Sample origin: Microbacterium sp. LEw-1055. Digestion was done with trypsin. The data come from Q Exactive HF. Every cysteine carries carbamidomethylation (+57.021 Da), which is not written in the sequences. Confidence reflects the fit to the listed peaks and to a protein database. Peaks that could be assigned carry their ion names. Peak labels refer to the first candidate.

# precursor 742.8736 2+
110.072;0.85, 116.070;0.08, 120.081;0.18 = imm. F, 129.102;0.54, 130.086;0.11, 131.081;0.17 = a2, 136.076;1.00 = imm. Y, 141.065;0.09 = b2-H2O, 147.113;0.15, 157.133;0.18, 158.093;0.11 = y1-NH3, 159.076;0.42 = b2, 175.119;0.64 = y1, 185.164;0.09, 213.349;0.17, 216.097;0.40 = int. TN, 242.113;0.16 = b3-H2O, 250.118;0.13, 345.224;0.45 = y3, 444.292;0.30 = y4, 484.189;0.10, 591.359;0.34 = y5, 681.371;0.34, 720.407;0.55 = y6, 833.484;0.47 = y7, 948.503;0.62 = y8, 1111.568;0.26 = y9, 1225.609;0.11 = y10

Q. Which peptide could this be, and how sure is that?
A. {"GTTNYDIEFVGIR": 0.99}

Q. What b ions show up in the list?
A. b2.